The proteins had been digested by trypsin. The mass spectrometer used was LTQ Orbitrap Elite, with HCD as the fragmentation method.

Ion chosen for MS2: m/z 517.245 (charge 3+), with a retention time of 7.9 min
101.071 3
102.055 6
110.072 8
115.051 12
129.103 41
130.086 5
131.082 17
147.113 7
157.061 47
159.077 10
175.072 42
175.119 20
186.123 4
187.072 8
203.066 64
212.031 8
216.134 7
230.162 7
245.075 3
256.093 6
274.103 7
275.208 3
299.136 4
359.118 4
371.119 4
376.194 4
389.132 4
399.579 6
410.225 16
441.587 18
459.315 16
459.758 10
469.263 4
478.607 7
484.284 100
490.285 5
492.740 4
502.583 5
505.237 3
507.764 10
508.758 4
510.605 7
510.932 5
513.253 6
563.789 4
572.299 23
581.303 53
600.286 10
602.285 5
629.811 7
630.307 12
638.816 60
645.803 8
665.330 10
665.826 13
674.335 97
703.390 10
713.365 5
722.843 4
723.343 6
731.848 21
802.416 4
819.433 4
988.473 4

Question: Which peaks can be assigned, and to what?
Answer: 175.119 -> y1 | 459.315 -> y3 | 230.162 -> y3++ | 410.225 -> y7++ | 459.758 -> y8++ | 581.303 -> y10++ | 638.816 -> y11++ | 674.335 -> y12++ | 731.848 -> y13++ | 203.066 -> b2 | 274.103 -> b3 | 389.132 -> b4 | 802.416 -> y7-NH3 | 572.299 -> y10-H2O++ | 629.811 -> y11-H2O++ | 630.307 -> y11-NH3++ | 665.330 -> y12-H2O++ | 665.826 -> y12-NH3++ | 722.843 -> y13-H2O++ | 256.093 -> b3-H2O | 371.119 -> b4-H2O | 175.072 -> a2 | 131.082 -> internal SA-CO | 159.077 -> internal SA | 187.072 -> internal DA | 245.075 -> internal DE | 359.118 -> internal DEN | 102.055 -> E immonium | 723.343 -> y13-H2O++ isotope

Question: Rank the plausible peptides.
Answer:
* SDADENVSASDKRR, probability 99%

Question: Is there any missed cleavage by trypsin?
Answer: Cleavage did not occur after K12 and R13; the total is 2.

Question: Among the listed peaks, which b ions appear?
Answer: b2, b3 and b4.

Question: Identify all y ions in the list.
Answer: y1, y3, y7, y8, y10, y11, y12 and y13.

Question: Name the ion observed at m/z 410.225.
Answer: The ion y7++ gives the peak at m/z 410.225; it corresponds to the last 7 residues (SASDKRR), charge 2+.